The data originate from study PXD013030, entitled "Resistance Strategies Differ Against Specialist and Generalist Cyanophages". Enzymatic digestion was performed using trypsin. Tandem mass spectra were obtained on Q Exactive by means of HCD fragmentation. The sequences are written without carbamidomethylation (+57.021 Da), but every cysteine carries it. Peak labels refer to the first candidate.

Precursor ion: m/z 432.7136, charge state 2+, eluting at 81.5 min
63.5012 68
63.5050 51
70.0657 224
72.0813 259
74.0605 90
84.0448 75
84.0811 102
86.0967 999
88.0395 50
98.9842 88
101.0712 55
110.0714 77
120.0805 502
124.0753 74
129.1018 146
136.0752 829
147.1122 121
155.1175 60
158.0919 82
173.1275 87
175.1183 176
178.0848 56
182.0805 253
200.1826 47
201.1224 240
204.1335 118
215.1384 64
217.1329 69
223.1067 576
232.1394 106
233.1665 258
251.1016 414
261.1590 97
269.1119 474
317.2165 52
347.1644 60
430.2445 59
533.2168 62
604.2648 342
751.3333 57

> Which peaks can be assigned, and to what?
175.1183 y1 +R | 232.1394 y2 +G | 347.1644 y3 +D | 604.2648 y6 +AAD | 751.3333 y7 +F | 261.1590 b2 +LF | 158.0919 y1-NH3 | 233.1665 a2 | 86.0967 L/I immonium | 88.0395 D immonium | 120.0805 F immonium

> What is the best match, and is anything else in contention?
#1 LFAADDGR - 98%

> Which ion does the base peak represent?
m/z 86.0967 is identified as L/I immonium, representing the immonium ion of leucine or isoleucine.

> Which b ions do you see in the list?
b2.